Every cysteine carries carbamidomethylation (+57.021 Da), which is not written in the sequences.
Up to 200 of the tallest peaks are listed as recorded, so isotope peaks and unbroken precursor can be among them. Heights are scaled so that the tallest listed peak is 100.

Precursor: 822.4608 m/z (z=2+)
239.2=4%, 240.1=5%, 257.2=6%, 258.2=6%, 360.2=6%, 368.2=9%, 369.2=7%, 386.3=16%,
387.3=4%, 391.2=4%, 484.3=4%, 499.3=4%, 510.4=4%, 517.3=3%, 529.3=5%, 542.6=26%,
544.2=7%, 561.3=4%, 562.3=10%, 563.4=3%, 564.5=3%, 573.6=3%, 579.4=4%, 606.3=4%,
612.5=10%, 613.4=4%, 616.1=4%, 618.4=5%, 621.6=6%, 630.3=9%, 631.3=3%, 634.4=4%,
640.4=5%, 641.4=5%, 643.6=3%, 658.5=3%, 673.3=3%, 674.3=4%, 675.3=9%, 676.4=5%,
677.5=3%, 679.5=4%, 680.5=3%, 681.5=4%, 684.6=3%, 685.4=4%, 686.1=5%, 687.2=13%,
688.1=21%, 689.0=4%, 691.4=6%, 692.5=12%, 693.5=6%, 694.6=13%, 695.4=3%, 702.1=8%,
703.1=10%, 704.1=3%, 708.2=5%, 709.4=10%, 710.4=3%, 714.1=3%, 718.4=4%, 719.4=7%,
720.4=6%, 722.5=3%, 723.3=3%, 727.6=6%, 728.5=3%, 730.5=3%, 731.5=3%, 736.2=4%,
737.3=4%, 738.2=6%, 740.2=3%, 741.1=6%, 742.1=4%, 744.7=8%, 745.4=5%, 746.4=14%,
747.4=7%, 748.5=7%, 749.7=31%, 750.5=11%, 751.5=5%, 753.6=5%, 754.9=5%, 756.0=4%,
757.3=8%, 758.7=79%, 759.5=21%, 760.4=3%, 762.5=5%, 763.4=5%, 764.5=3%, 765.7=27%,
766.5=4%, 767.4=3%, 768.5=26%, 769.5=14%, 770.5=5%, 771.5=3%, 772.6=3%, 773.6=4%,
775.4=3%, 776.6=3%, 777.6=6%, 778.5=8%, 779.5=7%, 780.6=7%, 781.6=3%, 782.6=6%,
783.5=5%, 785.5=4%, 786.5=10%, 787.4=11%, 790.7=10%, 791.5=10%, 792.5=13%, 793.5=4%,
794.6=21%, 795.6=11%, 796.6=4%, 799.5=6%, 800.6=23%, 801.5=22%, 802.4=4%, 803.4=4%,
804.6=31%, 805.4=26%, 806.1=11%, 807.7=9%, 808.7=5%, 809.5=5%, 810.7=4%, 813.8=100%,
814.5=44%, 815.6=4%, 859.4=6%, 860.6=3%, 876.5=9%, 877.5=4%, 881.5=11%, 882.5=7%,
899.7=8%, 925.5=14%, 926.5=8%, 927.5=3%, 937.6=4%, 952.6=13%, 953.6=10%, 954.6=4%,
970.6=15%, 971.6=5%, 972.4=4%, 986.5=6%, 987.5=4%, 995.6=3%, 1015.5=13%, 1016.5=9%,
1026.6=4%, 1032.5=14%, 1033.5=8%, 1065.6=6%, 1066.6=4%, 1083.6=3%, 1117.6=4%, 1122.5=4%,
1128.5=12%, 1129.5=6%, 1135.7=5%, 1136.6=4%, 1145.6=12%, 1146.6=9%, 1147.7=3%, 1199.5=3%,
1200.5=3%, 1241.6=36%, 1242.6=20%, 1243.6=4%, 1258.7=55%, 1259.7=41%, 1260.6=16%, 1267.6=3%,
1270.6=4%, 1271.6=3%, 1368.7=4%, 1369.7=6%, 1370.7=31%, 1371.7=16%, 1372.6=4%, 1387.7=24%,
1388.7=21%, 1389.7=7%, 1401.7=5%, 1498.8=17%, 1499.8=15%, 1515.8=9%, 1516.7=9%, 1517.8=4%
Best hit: unassigned

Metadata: Experimental condition: run type: standard; material: synthetic tryptic peptide pool. Tandem mass spectra were obtained on Orbitrap Fusion ETD by means of CID fragmentation. Low-resolution MS/MS; allow 0.5 m/z on fragment masses. Material: synthetic peptides.